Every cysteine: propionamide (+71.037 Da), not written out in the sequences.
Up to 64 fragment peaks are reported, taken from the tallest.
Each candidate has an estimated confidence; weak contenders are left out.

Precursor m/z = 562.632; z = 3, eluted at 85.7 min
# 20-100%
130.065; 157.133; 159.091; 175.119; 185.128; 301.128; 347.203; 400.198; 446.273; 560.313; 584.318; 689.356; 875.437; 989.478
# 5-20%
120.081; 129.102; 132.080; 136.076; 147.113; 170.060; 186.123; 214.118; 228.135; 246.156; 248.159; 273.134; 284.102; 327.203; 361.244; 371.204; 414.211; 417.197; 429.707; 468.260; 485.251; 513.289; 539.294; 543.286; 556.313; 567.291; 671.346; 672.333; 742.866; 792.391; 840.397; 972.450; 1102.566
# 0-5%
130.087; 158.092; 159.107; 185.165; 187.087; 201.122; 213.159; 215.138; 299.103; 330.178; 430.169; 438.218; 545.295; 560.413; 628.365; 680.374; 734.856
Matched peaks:
175.119,y1
246.156,y2
347.203,y3
446.273,y4
560.313,y5
689.356,y6
875.437,y7
438.218,y7 2+
989.478,y8
1102.566,y9
185.128,b2
371.204,b3
485.251,b4
584.318,b5
158.092,y1-NH3
330.178,y3-NH3
543.286,y5-NH3
671.346,y6-H2O
672.333,y6-NH3
429.707,y7-NH3 2+
972.450,y8-NH3
742.866,y12-NH3 2+
567.291,b5-NH3
680.374,b6-NH3
157.133,a2
185.165,int. VI-CO
186.123,int. NV-CO
201.122,int. VT
213.159,int. VI
214.118,int. NV
228.135,int. IN
273.134,int. WN-CO
301.128,int. WN
327.203,int. NVI
400.198,int. WNV
414.211,int. IWN
430.169,int. NWE
159.091,W immonium
Best hit: AIWNVINWENVTAR (near certain)
PTMs: none
Protein match: Superoxide dismutase [Mn], mitochondrial (SOD2, P41976)
Location: 203-216
Organism: Bos taurus
Measured neutral mass: 1684.874 Da
Order not shown by the fragments: A1-I2

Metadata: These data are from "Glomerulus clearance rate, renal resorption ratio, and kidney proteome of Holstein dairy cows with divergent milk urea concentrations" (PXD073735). The sample was obtained from Bos taurus. Recorded for this sample: strain: German Holstein; material: kidney cortex and medulla; medium: total mixed ration, 15% crude protein. Protease for the digest: trypsin. Source instrument: Q Exactive HF.